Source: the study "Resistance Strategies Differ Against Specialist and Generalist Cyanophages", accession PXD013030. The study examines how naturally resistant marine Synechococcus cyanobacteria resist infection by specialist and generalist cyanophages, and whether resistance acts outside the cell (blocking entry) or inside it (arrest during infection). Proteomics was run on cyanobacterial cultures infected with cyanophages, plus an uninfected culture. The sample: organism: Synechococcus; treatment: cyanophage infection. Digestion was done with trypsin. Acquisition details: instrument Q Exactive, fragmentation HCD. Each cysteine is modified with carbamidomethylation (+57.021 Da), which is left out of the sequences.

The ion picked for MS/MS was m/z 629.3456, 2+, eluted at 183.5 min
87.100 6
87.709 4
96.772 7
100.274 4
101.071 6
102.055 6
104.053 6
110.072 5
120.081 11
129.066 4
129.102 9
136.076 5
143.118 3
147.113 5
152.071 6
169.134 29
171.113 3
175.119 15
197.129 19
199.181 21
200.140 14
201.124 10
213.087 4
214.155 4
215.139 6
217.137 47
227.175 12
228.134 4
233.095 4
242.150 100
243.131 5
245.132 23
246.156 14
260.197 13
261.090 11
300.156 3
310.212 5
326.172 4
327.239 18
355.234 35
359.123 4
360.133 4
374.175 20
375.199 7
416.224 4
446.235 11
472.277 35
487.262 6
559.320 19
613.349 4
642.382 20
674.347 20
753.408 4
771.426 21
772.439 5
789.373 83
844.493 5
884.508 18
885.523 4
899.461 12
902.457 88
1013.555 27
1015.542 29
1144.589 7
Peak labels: 147.11 -> y1; 260.20 -> y2; 472.28 -> y4; 642.38 -> y6; 771.43 -> y7; 884.51 -> y8; 1013.56 -> y9; 1144.59 -> y10; 245.13 -> b2; 374.18 -> b3; 487.26 -> b4; 129.10 -> y1-H2O; 753.41 -> y7-H2O; 217.14 -> a2; 300.16 -> int. IEG; 326.17 -> int. LPD; 102.06 -> E immonium; 104.05 -> M immonium
Peptide call: IMEIEGLPDLK
Probability: 0.99
Competing matches: none in contention
Calculated mass: 1256.6686 Da
Error: +6.4 ppm
Intensity explained: 28%